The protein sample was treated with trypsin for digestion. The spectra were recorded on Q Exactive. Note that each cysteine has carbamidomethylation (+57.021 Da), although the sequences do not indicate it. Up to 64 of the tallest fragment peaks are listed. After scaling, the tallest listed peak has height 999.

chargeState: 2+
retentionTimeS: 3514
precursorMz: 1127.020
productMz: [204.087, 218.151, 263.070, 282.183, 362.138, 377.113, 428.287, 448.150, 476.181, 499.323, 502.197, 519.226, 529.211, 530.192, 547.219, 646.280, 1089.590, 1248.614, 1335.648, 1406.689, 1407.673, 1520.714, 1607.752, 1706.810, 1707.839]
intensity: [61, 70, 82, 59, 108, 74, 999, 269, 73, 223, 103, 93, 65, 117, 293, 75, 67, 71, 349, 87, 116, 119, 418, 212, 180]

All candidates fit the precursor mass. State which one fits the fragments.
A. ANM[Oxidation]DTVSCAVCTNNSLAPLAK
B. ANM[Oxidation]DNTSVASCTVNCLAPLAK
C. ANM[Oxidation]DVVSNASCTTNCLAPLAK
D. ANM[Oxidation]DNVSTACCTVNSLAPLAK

Result: C, ANM[Oxidation]DVVSNASCTTNCLAPLAK. How many b and y ions match? 4 for A, 4 for B, 12 for C and 4 for D.

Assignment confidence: 99%
Annotation: 218.151 y2, 428.287 y4, 499.323 y5, 1248.614 y11, 1335.648 y12, 1406.689 y13, 1520.714 y14, 1607.752 y15, 1706.810 y16, 448.150 b4, 547.219 b5, 646.280 b6, 529.211 b5-H2O, 530.192 b5-NH3, 519.226 a5, 263.070 internal M[Oxidation]D, 282.183 internal LAP, 362.138 internal M[Oxidation]DV, 377.113 internal NM[Oxidation]D, 476.181 internal NM[Oxidation]DV